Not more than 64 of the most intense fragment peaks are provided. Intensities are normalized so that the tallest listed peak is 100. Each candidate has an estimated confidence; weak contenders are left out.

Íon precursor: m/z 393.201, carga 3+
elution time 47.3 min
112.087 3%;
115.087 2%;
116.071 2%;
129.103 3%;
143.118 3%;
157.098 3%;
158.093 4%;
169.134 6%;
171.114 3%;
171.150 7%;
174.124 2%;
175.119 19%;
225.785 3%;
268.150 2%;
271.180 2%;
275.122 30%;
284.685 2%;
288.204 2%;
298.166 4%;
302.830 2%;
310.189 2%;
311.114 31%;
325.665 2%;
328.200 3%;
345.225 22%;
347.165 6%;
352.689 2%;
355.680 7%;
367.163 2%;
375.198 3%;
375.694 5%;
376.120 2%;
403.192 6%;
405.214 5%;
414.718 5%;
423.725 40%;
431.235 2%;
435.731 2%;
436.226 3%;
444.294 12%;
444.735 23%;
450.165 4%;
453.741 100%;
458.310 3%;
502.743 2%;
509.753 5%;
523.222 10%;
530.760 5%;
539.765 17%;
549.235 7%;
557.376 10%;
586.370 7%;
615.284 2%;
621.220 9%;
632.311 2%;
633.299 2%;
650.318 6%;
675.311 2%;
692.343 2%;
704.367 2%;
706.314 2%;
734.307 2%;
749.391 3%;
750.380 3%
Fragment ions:
- Imm-R-17, 112.09
- a2, 129.10
- int GI-28, 143.12
- b2, 157.10
- y1-17, 158.09
- int GI, 171.11
- y1, 175.12
- y2-17, 271.18
- y2, 288.20
- y8^3, 302.83
- y3-17, 328.20
- y3, 345.23
- y6-17^2, 347.17
- y6^2, 355.68
- y7^2, 405.21
- y4, 444.29
- y8-18^2, 444.74
- y8^2, 453.74
- y9-17^2, 502.74
- y10-18^2, 530.76
- y10^2, 539.77
- y5, 557.38
- b6, 621.22
- y6-18, 692.34
- a7, 706.31
- b7, 734.31
Possible sequences: {"VGDPVDLVGIR and a calcium ion in place of two protons (+37.947 Da), position not fixed by the fragments": 0.90}
Neutral mass: 1176.581 Da

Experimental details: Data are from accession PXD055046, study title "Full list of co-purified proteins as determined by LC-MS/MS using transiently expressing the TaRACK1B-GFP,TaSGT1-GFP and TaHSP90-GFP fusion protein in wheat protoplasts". Sample from Triticum aestivum. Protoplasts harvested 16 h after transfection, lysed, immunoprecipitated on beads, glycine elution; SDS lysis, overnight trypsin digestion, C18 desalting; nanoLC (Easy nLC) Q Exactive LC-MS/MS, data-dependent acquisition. The sample: material: protoplasts; genotype: transient expression of TaSGT1-GFP; treatment: bait TaSGT1-GFP; time: 16 h after transfection; extract: immunoprecipitation eluate. Digestion protease: trypsin. Fragmentation = HCD.